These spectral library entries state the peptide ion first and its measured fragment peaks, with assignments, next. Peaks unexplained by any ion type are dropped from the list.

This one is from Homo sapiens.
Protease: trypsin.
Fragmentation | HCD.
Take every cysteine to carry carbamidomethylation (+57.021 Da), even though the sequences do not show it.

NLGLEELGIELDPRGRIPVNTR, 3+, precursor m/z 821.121
(175.118 0.026) [y1], (200.139 0.132) [a2], (211.106 0.014) [b2-NH3], (228.133 0.116) [b2]
(285.154 0.094) [b3], (398.236 0.018) [b4], (456.771 0.017) [y8++], (527.278 0.018) [b5]
(574.344 0.025) [y10-H2O++], (574.834 0.128) [y10-NH3++], (583.347 1.000) [y10++], (639.296 0.023) [b6-NH3]
(656.322 0.022) [b6], (697.406 0.029) [y12++], (699.410 0.014) [y6], (745.415 0.054) [y20+++]
(752.380 0.021) [b7-NH3], (761.918 0.020) [y13++], (783.104 0.028) [y21+++], (815.110 0.016) [p-H2O+++]
(815.446 0.103) [p-NH3+++], (818.459 0.018) [y14++], (838.467 0.029) [y15-NH3++], (846.975 0.084) [y15++]
(895.502 0.021) [y8-NH3], (903.520 0.047) [y16++], (922.491 0.021) [b9-NH3], (959.532 0.025) [y17-NH3++]
(968.038 0.064) [y17++], (1024.052 0.026) [y18-NH3++], (1032.561 0.082) [y18++], (1051.537 0.021) [b10-NH3]
(1089.100 0.031) [y19++], (1109.098 0.043) [y20-NH3++], (1117.613 0.119) [y20++], (1296.664 0.067) [b12]
Conf.: confident